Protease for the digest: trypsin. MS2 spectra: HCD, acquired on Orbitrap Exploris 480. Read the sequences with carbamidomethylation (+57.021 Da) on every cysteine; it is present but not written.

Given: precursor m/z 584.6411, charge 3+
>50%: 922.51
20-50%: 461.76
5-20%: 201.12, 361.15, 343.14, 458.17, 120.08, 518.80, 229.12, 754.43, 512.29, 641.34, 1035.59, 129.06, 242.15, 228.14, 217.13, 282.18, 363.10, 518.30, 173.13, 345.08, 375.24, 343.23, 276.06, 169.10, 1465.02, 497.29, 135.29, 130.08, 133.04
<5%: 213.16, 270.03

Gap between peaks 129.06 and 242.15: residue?
The gap comes to 113.09. The residue that fits is leucine or isoleucine (L/I), residue mass 113.08.

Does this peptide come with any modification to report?
No reportable modification.

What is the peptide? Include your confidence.
GALDCSLLPAIEHLSR (almost certain, 99%)

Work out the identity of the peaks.
| m/z | ion |
|---|---|
| 922.51 | y8 |
| 461.76 | y8++ |
| 201.12 | internal SL |
| 361.15 | internal CSL |
| 343.14 | internal CSL-H2O |
| 229.12 | internal LD |
| 754.43 | y6 |
| 512.29 | y4 |
| 641.34 | y5 |
| 1035.59 | y9 |
| 129.06 | b2 |
| 242.15 | b3 |
| 282.18 | internal LPA |
| 363.10 | internal DCS |
| 518.30 | y9++ |
| 173.13 | internal SL-CO |
| 345.08 | internal DCS-H2O |
| 375.24 | y3 |
| 276.06 | internal DC |
| 169.10 | internal PA |
| 133.04 | immonium C(cam) |

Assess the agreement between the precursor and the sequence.
The computed m/z is 584.6418; the error is therefore -1.2 ppm.

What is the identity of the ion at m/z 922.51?
The signal at m/z 922.51 corresponds to y8, namely the last 8 residues (PAIEHLSR), charge 1+.

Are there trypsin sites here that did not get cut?
No site was missed.

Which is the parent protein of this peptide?
Germinal center kinase 1 (gck-1, H2L099), residues 579 to 594.